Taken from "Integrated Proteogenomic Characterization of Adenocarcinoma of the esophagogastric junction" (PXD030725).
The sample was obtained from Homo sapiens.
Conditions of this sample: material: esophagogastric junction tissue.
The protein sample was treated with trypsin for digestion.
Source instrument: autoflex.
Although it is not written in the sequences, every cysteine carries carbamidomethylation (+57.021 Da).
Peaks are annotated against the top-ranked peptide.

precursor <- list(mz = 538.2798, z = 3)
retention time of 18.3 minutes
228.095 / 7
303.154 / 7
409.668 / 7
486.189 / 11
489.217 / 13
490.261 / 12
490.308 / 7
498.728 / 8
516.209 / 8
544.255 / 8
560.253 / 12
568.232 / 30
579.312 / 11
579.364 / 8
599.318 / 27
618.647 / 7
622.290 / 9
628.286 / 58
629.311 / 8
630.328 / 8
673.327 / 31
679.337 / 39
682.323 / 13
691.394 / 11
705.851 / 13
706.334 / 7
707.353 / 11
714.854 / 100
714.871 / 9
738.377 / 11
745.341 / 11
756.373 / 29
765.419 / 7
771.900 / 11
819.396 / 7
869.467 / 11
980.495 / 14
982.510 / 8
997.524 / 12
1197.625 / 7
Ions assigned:
* 628.286 = y5
* 756.373 = y6 +K
* 869.467 = y7 +I
* 997.524 = y8 +Q
* 1197.625 = y10 +SL
* 599.318 = y10 2+
* 679.337 = y11 2+ +C
* 714.854 = y12 2+ +A
* 738.377 = y6-H2O
* 980.495 = y8-NH3
* 490.261 = y8-H2O 2+
* 705.851 = y12-H2O 2+
* 706.334 = y12-NH3 2+
Proposed sequence: AIACSLQIKPCHSK
ID confidence: very high
Molecular formula: C68H117N21O20S2
Bond coverage: 7 of 13
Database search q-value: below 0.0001
Protein: Reversion-inducing cysteine-rich protein with Kazal motifs (RECK, O95980)
Residues: 412-425
Organism: Homo sapiens
Neutral mass: 1611.818 Da
Residues the ladder does not order: A1-I2, S5-L6, P10-K14